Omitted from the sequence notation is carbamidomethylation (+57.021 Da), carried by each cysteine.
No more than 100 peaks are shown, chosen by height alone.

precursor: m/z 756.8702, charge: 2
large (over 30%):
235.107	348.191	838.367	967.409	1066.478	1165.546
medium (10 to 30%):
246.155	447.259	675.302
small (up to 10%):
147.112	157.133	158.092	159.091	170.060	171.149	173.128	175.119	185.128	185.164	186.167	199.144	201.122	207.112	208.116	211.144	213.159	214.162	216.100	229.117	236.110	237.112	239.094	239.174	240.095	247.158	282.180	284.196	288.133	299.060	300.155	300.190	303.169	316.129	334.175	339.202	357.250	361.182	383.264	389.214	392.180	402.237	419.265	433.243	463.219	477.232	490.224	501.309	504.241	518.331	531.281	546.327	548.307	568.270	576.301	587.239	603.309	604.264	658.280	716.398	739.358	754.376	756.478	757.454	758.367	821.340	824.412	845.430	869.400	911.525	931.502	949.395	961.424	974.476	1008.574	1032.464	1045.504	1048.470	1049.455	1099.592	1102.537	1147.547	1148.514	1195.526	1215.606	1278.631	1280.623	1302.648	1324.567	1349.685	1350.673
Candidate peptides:
1) YALVVEYANEDAR	very high
Cleavages seen: 11 of 12 | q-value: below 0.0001 | Organism: Homo sapiens | Precursor neutral mass: 1511.726 Da
Fragment assignments: {"175.12": "y1+", "246.16": "y2+", "361.18": "y3+", "490.22": "y4+", "604.26": "y5+", "675.30": "y6+", "838.37": "y7+", "967.41": "y8+", "1066.48": "y9+", "1165.55": "y10+", "1278.63": "y11+", "235.11": "b2+", "348.19": "b3+", "447.26": "b4+", "546.33": "b5+", "158.09": "y1-NH3+", "587.24": "y5-NH3+", "658.28": "y6-NH3+", "821.34": "y7-NH3+", "949.40": "y8-H2O+", "1048.47": "y9-H2O+", "1049.46": "y9-NH3+", "1148.51": "y10-NH3+", "207.11": "a2+", "419.27": "a4+", "518.33": "a5+", "157.13": "int. AL-CO", "171.15": "int. VV-CO", "185.13": "int. AL", "185.16": "int. LV-CO", "199.14": "int. VV", "201.12": "int. VE-CO", "213.16": "int. LV", "229.12": "int. VE", "284.20": "int. ALV", "383.26": "int. ALVV", "392.18": "int. VEY", "463.22": "int. VEYA", "186.17": "int. LV-CO isotope", "208.12": "a2+ isotope", "214.16": "int. LV isotope", "236.11": "b2+ isotope", "237.11": "b2+ 2nd isotope", "247.16": "y2+ isotope"}

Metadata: Origin (species): Homo sapiens. enzyme=trypsin. Acquired on Q Exactive.